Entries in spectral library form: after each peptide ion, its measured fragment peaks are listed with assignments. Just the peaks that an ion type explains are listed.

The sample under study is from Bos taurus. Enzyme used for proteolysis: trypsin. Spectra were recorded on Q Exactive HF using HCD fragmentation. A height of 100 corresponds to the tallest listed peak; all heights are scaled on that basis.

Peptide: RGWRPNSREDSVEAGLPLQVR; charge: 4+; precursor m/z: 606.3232
175.119 16 y1
183.149 6 int(LP-28)
211.145 4 int(LP)
212.103 3 int(PN)
257.161 4 y2-17
274.187 3 y2
278.658 6 b4^2
306.695 23 y5^2
339.203 6 int(PLQ)
402.248 12 y3
418.874 46 b10^3
447.886 8 b11^3
480.913 3 b12^3
515.333 14 y4
523.919 11 b13^3
547.601 7 b14^3
566.612 10 b15^3
601.820 3 precursor-18^4
602.069 8 precursor-17^4
602.318 8 precursor-17^4 13C
604.301 15 b16^3
612.383 100 y5
662.812 6 b11-17^2
712.346 3 b12-17^2
725.466 4 y6
776.867 7 b13-17^2
782.487 18 y7
840.898 14 b15-17^2
849.408 10 b15^2
853.527 18 y8
905.946 4 b16^2
933.988 5 y17^2
982.561 7 y9
1081.633 3 y10
1082.630 4 y10 13C
1168.668 26 y11
Probability correct: 99%

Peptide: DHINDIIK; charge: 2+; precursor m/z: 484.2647
147.113 59 y1
225.097 20 a2
235.082 10 b2-18
253.093 100 b2
260.197 26 y2
343.163 21 int(IND)
365.193 18 int(HIN)
366.175 17 b3
373.284 9 y3
456.244 9 int(INDI)
475.253 8 precursor-18^2
480.217 8 b4
577.235 11 b5-18
595.248 41 b5
602.347 19 y5
708.330 25 b6
715.439 29 y6
Probability correct: 99%

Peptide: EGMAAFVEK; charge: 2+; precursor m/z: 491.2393
147.113 36 y1
169.061 17 b2-18
187.071 14 b2
258.145 33 y2-18
260.106 10 int(GMA)
276.156 37 y2
290.150 19 int(AAF)
300.101 100 b3-18
371.138 43 b4-18
375.224 28 y3
442.174 16 b5-18
522.292 58 y4
593.329 70 y5
664.365 68 y6
795.408 9 y7
Probability correct: 99%